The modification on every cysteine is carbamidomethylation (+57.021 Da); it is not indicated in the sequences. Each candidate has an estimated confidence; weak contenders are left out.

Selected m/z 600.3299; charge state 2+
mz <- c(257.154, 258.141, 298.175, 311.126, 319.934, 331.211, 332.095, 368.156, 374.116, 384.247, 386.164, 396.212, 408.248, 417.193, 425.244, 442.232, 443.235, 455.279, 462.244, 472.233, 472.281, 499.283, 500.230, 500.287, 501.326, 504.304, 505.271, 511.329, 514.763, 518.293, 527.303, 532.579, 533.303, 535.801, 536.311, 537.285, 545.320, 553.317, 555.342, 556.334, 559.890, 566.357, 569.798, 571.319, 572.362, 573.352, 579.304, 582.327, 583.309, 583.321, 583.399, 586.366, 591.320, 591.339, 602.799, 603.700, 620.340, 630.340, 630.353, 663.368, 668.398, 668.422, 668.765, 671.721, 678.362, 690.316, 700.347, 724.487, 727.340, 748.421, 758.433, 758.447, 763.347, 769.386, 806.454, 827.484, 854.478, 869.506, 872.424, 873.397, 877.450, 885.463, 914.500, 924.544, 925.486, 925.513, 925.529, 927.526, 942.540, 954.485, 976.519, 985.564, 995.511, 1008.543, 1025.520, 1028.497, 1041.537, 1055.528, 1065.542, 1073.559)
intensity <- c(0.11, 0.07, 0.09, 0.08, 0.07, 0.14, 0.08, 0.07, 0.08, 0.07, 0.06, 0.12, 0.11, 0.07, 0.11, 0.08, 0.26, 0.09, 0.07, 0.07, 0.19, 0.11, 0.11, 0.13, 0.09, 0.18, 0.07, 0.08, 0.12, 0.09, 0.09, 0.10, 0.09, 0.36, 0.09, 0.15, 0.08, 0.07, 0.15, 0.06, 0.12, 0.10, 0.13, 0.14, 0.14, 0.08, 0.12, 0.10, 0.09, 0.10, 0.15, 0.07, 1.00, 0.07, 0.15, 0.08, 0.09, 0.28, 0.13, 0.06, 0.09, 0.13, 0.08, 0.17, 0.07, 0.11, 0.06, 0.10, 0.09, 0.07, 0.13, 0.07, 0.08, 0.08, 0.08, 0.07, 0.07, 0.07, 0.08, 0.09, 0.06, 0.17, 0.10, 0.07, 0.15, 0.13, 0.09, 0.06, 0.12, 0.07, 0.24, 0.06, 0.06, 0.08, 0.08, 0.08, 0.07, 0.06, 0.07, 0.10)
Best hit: EQAGELAGLRR
Chance of being right: 98%
Formula: C49H86N18O17
Precursor mass error: +2.8 ppm
Explained intensity: 24%
Bond coverage: 7 of 10
Species: Candidatus Lokiarchaeum
Residues the ladder does not order: A3-G4, E5-L6, G8-L9
Ion assignments: 331.211 [y2] | 368.156 [b4-H2O] | 386.164 [b4] | 501.326 [y4] | 527.303 [y10-NH3^2+] | 535.801 [y10^2+] | 555.342 [y5-NH3] | 572.362 [y5] | 591.320 [precursor-H2O^2+] | 668.422 [y6-NH3] | 854.478 [y8-NH3] | 924.544 [y9-H2O] | 925.529 [y9-NH3] | 942.540 [y9] | 1025.520 [b10]

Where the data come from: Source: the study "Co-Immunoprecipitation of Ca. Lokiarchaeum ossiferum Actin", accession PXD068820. This one is from Candidatus Lokiarchaeum ossiferum. Recorded for this sample: material: formaldehyde-crosslinked cell lysate; treatment: anti-Lokiactin antibody pull-down; extract: immunoprecipitation, on-bead digest. Digestion enzyme: trypsin. Acquisition instrument: timsTOF HT.